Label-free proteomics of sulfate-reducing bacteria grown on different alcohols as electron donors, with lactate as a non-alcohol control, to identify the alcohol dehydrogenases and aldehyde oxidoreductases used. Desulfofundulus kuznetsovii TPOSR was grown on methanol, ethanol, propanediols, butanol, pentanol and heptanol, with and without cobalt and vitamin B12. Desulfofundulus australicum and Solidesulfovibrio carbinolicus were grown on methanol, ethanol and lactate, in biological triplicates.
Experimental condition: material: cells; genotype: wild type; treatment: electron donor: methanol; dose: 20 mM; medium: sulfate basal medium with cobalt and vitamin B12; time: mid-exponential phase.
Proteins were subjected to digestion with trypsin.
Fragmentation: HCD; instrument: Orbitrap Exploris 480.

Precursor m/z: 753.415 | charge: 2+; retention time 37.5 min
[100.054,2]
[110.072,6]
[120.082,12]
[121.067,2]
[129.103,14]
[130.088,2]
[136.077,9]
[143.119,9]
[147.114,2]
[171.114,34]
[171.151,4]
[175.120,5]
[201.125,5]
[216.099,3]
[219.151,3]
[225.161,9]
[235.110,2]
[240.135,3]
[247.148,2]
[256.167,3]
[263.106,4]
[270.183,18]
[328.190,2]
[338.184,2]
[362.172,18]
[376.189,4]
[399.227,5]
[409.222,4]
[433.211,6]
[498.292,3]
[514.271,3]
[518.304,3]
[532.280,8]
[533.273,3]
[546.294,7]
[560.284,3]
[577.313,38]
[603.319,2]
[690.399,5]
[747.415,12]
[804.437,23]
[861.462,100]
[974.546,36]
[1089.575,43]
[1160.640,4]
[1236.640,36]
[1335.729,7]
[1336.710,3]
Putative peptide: VAVFDLGGGLPAAYR
Assignment confidence: confident, 99%
Chemical formula: C70H108N18O19
Share of listed intensity explained: 83%
Cleavages seen: 12 of 14
Protein match: Diaminopimelate decarboxylase (C3Y92_10165, A0A4P6HNF5)
Stretches of unproven order: V1-A2, P11-A12
Fragment ions: 120.082 (Imm-F), 136.077 (Imm-Y), 143.119 (a2), 171.114 (b2), 175.120 (y1), 219.151 (int VF-CO), 235.110 (int AY), 240.135 (int PAA), 247.148 (int VF), 263.106 (int FD), 270.183 (b3), 338.184 (y2), 362.172 (int VFD), 376.189 (int FDL), 409.222 (y3), 433.211 (int AVFD), 514.271 (b5-H2O), 532.280 (b5), 560.284 (y5-NH3), 577.313 (y5), 690.399 (y6), 747.415 (y7), 804.437 (y8), 861.462 (y9), 974.546 (y10), 1089.575 (y11), 1236.640 (y12)